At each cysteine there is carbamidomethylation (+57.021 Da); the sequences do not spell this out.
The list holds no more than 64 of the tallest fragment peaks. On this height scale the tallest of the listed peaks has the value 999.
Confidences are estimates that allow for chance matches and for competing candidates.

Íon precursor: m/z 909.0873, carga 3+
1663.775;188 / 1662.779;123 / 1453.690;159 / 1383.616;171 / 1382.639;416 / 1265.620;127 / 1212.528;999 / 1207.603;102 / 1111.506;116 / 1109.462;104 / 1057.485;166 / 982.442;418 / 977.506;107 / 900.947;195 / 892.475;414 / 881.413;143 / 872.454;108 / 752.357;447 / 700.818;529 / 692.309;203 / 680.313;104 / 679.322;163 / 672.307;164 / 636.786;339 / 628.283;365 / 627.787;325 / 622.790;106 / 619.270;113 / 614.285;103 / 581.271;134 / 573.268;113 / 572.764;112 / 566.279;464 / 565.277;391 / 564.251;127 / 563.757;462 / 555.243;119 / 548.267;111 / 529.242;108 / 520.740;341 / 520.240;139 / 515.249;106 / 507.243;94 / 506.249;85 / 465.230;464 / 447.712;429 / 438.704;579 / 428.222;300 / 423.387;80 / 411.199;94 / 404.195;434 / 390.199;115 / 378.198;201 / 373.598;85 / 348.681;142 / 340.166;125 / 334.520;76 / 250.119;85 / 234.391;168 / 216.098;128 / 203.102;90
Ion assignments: 378.198 y4+; 465.230 y5+ +S; 566.279 y6+ +T; 752.357 y7+ +W; 881.413 y8+ +E; 982.442 y9+ +T; 1111.506 y10+ +E; 1212.528 y11+ +T; 1382.639 y13+ +GI; 1453.690 y14+ +A; 428.222 b3+ +[+43.0058]-RVE; 565.277 b4+ +H; 679.322 b5+ +N; 340.166 b5++; 404.195 b6++ +Q; 447.712 b7++ +S; 1057.485 b8+ +Y; 529.242 b8++; 572.764 b9++ +S; 636.786 b10++ +Q; 672.307 b11++ +A; 700.818 b12++ +G; 411.199 b3-NH3+; 548.267 b4-NH3+; 438.704 b7-H2O++; 520.240 b8-H2O++; 520.740 b8-NH3++; 563.757 b9-H2O++; 564.251 b9-NH3++; 627.787 b10-H2O++; 628.283 b10-NH3++; 1383.616 b12-NH3+; 692.309 b12-NH3++; 216.098 internal QS; 573.268 b9++ isotope
Shortlist:
  [+43.0058]-RVEHNQSYSQAGITETEWTSGSSK 0.99
Modified residues: carbamylation on the N-terminus
Elemental formula: C113H173N35O44
Monoisotopic mass: 2724.2376 Da
Precursor mass error: +0.9 ppm
Explained intensity: 76%
Bond coverage: 18 of 23
From protein: Lamina-associated polypeptide 2, isoforms beta/gamma (TMPO, P42167)
Location: 216-239
Organism: Homo sapiens
Measured neutral mass: 2724.240 Da
Residues the ladder does not order: R1-E3, G21-K24

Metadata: The sample was obtained from Homo sapiens. The peptides result from digestion with trypsin. The peptide ions were fragmented by HCD.